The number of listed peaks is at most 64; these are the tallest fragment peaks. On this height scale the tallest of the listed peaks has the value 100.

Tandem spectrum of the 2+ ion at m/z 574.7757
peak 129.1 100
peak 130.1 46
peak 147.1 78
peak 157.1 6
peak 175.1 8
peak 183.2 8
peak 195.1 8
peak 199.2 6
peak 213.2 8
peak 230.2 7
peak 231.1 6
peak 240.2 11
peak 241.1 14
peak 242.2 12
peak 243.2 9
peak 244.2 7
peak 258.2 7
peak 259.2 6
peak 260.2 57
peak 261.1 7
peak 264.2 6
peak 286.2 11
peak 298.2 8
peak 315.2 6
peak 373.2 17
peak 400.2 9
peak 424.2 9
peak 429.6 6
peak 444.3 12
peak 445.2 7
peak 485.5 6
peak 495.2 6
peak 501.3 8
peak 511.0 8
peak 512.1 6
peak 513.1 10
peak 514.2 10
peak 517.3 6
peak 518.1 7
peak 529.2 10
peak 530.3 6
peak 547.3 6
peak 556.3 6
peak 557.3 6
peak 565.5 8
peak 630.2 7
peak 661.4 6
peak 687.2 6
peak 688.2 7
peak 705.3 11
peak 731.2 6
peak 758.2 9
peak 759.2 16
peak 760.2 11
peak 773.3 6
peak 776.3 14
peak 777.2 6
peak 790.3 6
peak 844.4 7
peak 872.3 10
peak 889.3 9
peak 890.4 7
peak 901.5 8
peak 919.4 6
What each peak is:
| m/z | ion |
|---|---|
| 147.1 | y1 +K |
| 260.2 | y2 +I |
| 444.3 | y4 +LA |
| 501.3 | y5 +G |
| 258.2 | b2 +KE |
| 705.3 | b5 +Y(ph)M(ox)G |
| 889.3 | b7 +LA |
| 129.1 | y1-H2O |
| 240.2 | b2-H2O |
| 241.1 | b2-NH3 |
| 630.2 | b4-H2O |
| 687.2 | b5-H2O |
| 688.2 | b5-NH3 |
| 872.3 | b7-NH3 |
| 230.2 | a2 |
| 790.3 | a6 |
| 890.4 | b7 isotope |
Top candidate: KEY(ph)M(ox)GLAIK
Est. probability: 70%
Runners-up: KEY(ph)M(ox)GALIK - 25%

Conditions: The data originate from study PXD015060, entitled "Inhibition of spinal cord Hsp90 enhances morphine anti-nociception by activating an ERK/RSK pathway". Species sampled: Mus musculus. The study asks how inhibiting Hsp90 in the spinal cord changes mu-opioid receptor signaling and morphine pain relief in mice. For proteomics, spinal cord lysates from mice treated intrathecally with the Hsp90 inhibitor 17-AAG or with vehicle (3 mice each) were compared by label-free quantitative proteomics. Analysis was carried out on Orbitrap Fusion Lumos. Expect fragment mass errors of up to 0.5 m/z.